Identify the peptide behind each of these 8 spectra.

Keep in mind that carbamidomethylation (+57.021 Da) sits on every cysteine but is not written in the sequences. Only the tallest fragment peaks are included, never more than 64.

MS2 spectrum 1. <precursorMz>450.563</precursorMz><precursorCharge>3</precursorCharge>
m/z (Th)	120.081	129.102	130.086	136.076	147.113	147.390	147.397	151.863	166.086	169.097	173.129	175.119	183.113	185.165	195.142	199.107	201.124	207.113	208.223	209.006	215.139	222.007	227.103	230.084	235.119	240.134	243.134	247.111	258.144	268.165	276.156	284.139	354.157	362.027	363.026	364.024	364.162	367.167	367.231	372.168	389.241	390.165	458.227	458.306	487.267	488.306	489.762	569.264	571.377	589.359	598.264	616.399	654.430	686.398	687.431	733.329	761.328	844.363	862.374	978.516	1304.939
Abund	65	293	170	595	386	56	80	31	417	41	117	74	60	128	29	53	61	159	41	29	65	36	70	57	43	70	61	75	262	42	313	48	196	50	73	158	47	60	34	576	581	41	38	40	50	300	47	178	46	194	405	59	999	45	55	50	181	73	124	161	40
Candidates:
1. SFHPEYTVLEK: 99%
Calculated monoisotopic mass: 1348.6663 Da; Cleavages seen: 7 of 10; Source protein: F-box only protein 21-like (LOC113508012, A0A7E5X2Z7)
Peaks accounted for:
mz,ion
120.081,imm F
129.102,y1-H2O
130.086,y1-NH3
136.076,imm Y
147.113,y1
173.129,int(TV-CO)
183.113,int(TV-H2O)
199.107,int(PE-CO)
201.124,int(TV)
207.113,a2
215.139,int(LE-CO)
227.103,int(PE)
235.119,int(HP)
243.134,int(LE)
258.144,y2-H2O
276.156,y2
354.157,b3-H2O
364.162,int(HPE)
372.168,b3
389.241,y3
390.165,int(PEY)
488.306,y4
489.762,y8++
589.359,y5
598.264,b5
733.329,a6
761.328,b6
844.363,b7-H2O
862.374,b7
978.516,y8

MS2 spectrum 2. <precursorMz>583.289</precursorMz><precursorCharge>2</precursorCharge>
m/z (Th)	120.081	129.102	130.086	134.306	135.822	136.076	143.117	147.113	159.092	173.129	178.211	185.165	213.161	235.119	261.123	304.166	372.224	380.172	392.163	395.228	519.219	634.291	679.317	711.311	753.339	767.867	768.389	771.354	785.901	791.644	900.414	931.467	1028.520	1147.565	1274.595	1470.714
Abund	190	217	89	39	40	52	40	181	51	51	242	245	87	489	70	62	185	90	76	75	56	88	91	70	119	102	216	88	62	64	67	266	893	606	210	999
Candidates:
1. HPYMIEFTK: 99%
Calculated monoisotopic mass: 1164.5638 Da; Cleavages seen: 5 of 8; Source protein: E3 SUMO-protein ligase NSE2 (LOC113495326, A0A7E5VN88)
Peaks accounted for:
mz,ion
120.081,imm F
129.102,y1-H2O
130.086,y1-NH3
136.076,imm Y
147.113,y1
235.119,b2
261.123,int(PY)
380.172,b3-H2O
392.163,int(PYM)
395.228,y3
634.291,int(PYMIE)
753.339,b6-H2O
768.389,y6
771.354,b6
900.414,b7-H2O
931.467,y7
1028.520,y8

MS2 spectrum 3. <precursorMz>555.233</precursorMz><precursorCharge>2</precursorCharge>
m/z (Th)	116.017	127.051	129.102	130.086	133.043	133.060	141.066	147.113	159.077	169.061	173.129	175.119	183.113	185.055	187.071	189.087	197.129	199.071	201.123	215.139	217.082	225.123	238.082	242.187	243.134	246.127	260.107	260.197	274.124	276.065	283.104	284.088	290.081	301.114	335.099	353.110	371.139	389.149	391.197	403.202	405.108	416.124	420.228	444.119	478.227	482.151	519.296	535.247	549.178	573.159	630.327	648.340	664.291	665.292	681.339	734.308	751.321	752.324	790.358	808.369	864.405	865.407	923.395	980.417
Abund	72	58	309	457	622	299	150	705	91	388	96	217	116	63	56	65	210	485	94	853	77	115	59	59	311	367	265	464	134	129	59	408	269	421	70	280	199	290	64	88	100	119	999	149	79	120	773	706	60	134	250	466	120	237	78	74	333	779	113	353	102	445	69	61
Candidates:
1. EGDCEVCIK: 99%
Calculated monoisotopic mass: 1108.4529 Da; Cleavages seen: 8 of 8
Peaks accounted for:
mz,ion
129.102,y1-H2O
130.086,y1-NH3
133.043,imm C(cam)
147.113,y1
159.077,a2
169.061,b2-H2O
187.071,b2
242.187,y2-H2O
260.197,y2
284.088,b3-H2O
371.139,int(CEV-H2O)
389.149,int(CEV)
403.202,y3-NH3
405.108,int(DCE)
420.228,y3
444.119,b4-H2O
519.296,y4
549.178,int(CEVC)
573.159,b5-H2O
630.327,y5-H2O
648.340,y5
790.358,y6-H2O
808.369,y6
923.395,y7
980.417,y8

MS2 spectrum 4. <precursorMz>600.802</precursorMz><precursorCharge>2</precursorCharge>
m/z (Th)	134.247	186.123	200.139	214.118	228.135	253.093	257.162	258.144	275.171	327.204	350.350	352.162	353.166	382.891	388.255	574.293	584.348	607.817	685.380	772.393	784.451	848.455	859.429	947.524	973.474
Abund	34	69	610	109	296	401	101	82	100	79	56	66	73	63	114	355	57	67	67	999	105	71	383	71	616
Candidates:
1. NLNSPTPSASGR: 90%
Calculated monoisotopic mass: 1199.5895 Da; Cleavages seen: 4 of 11; Source protein: Cerebellar degeneration-related protein 2-like isoform X1 (LOC113504502, A0A7E5WPI9)
Peaks accounted for:
mz,ion
200.139,a2
228.135,b2
574.293,y6
772.393,y8
859.429,y9
973.474,y10

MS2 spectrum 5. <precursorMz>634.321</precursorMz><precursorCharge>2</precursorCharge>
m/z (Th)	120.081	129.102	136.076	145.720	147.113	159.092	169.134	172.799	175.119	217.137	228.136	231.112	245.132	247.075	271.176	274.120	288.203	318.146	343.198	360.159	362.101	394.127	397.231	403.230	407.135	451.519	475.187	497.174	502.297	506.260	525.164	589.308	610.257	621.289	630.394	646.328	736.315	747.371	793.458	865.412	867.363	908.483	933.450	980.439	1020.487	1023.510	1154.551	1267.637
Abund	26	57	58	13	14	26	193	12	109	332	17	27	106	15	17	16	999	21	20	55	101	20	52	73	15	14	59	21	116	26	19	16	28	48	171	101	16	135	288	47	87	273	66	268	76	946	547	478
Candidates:
1. IMDDYKVDIR: 99%
Calculated monoisotopic mass: 1266.6278 Da; Cleavages seen: 9 of 9; Source protein: Vigilin-like (LOC113506981, A0A7E5WZK8)
Peaks accounted for:
mz,ion
136.076,imm Y
175.119,y1
217.137,a2
245.132,b2
247.075,int(MD)
271.176,y2-NH3
288.203,y2
343.198,int(KVD)
360.159,b3
362.101,int(MDD)
394.127,int(DDY)
397.231,y6++
403.230,y3
475.187,b4
502.297,y4
506.260,int(DYKV)
525.164,int(MDDY)
630.394,y5
793.458,y6
865.412,b7
908.483,y7
980.439,b8
1023.510,y8
1154.551,y9
1267.637,precursor

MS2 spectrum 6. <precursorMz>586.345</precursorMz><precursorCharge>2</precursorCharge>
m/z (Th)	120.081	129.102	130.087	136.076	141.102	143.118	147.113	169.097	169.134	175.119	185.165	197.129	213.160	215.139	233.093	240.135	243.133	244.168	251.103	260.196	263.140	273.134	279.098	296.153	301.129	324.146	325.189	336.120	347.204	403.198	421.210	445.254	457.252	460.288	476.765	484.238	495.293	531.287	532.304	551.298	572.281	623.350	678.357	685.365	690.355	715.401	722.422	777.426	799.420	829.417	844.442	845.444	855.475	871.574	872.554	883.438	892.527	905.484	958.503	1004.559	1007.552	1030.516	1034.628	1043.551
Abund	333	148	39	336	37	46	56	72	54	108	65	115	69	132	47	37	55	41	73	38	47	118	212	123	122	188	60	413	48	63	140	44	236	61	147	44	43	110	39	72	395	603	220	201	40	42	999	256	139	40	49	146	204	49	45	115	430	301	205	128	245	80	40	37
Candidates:
1. HYITVANILK: 90%
Calculated monoisotopic mass: 1170.6761 Da; Cleavages seen: 6 of 9; Source protein: Beta-hexosaminidase (LOC113498601, A0A7E5W1I2)
Peaks accounted for:
mz,ion
129.102,y1-H2O
130.087,y1-NH3
136.076,imm Y
147.113,y1
260.196,y2
273.134,a2
301.129,b2
685.365,b6
799.420,b7
871.574,y8
1007.552,b9-H2O
1034.628,y9

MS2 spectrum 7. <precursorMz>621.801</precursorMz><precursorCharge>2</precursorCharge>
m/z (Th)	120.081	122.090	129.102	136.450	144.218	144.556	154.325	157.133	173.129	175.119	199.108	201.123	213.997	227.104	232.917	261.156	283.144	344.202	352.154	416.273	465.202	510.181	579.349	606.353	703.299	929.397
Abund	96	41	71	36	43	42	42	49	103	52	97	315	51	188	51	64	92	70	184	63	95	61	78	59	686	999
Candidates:
1. SLLPEPDDNSR: 90%
Calculated monoisotopic mass: 1241.5888 Da; Cleavages seen: 4 of 10
Peaks accounted for:
mz,ion
173.129,a2
175.119,y1
199.108,int(PE-CO)
201.123,b2
227.104,int(PE)
352.154,y6++
465.202,y8++
703.299,y6
929.397,y8

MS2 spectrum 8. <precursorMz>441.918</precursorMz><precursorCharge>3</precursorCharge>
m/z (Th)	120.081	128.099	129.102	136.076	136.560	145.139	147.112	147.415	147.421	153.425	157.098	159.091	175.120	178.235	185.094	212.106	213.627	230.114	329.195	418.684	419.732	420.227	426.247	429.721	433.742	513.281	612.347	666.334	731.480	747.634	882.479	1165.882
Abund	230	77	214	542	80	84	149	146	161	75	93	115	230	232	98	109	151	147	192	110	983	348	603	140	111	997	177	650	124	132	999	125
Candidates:
1. AQQTLVAVSPPGR: 90%
Calculated monoisotopic mass: 1322.7306 Da; Cleavages seen: 5 of 12
Peaks accounted for:
mz,ion
175.120,y1
213.627,y4++
329.195,y3
426.247,y4
513.281,y5
612.347,y6

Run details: The study covers Spodoptera frugiperda and Trichoplusia ni. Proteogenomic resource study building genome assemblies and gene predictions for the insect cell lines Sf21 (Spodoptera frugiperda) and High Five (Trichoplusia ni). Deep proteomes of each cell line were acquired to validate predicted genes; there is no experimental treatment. Proteins were cut into peptides with trypsin. Multiply charged fragments may be listed at their singly charged m/z, since the data were charge-deconvoluted.